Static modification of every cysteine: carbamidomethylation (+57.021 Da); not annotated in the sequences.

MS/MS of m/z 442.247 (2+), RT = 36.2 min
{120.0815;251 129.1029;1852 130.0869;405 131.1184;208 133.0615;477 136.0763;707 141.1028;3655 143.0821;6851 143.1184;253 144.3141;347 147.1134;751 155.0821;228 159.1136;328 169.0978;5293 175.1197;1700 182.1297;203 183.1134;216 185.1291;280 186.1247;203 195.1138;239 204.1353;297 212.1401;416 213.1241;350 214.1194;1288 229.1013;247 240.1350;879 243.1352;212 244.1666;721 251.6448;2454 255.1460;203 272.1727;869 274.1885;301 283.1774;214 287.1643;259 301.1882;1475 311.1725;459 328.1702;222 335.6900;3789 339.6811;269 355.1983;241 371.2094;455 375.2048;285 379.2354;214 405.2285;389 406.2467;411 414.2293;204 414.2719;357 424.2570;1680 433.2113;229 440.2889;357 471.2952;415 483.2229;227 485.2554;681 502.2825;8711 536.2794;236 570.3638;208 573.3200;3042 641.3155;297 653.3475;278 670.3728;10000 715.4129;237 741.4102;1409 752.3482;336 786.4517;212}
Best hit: AAAPAPMVR
Match probability: 0.99
Mods: none
Molecular formula: C38H66N12O10S
Share of listed intensity explained: 75%
Protein's organism: Homo sapiens
Stretches of unproven order: none
Peaks accounted for: y1 (175.1197); y2 (274.1885); y3 (405.2285); y4 (502.2825); y4 2+ (251.6448); y5 (573.3200); y5 2+ (287.1643); y6 (670.3728); y6 2+ (335.6900); y7 (741.4102); y7 2+ (371.2094); b2 (143.0821); b3 (214.1194); b4 (311.1725); y4-NH3 (485.2554); y6-NH3 (653.3475); a3 (186.1247); a4 (283.1774); AP-CO internal (141.1028); AP internal (169.0978); PM internal (229.1013); AAP internal (240.1350); PMV internal (328.1702)

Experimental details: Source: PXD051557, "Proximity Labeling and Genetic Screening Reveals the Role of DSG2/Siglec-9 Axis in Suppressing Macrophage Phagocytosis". Sample source (organism): Homo sapiens. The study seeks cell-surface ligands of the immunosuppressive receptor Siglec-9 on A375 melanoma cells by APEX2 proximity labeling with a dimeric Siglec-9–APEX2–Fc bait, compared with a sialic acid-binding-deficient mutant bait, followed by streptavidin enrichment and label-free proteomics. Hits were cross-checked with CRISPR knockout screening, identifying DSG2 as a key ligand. Conditions of this sample: strain: A375 melanoma cell line; material: cells; extract: streptavidin enrichment of biotinylated proteins. The proteins had been digested by trypsin. Spectra from Q Exactive, fragmentation method HCD.